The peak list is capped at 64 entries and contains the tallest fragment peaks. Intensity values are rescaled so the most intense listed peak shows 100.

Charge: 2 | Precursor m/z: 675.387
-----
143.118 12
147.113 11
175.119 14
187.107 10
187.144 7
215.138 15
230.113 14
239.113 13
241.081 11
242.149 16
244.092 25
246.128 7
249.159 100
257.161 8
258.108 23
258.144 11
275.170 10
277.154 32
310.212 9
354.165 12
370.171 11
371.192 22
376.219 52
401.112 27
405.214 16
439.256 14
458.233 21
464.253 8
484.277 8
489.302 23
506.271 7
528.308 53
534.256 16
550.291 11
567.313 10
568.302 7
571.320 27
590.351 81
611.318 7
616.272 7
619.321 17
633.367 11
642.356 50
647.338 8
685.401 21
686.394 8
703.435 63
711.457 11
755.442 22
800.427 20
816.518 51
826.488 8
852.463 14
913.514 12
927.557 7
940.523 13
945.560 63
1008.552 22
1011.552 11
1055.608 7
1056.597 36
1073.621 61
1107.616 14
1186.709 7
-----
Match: YLQELITITQK
Confidence: firm
Mods: none
Calculated mass: 1348.7602 Da
Explained intensity: 61%
Bond coverage: 10 of 10
From protein: Proteasome adapter and scaffold protein ECM29 (ECPAS, Q5VYK3)
Peak annotations: y1 (147.11) | int. IT-CO (187.14) | int. IT (215.14) | int. TQ (230.11) | int. LQ (242.15) | a2 (249.16) | y2-H2O (257.16) | int. QE (258.11) | y2-NH3 (258.14) | y2 (275.17) | b2 (277.15) | int. LQE (371.19) | y3 (376.22) | b3 (405.21) | int. LQEL (484.28) | y4 (489.30) | y9-H2O^2 (528.31) | b4 (534.26) | y5 (590.35) | b5 (647.34) | y6 (703.44) | y7 (816.52) | y8-H2O (927.56) | y8 (945.56) | y9-H2O (1055.61) | y9-NH3 (1056.60) | y9 (1073.62) | y10 (1186.71)

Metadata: The origin of the sample is Homo sapiens. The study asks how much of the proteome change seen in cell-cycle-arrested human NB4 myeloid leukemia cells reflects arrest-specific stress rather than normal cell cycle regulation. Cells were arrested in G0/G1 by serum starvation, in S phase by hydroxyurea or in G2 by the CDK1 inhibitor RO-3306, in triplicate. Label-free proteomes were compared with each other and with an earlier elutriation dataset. Peptide fragmentation: HCD.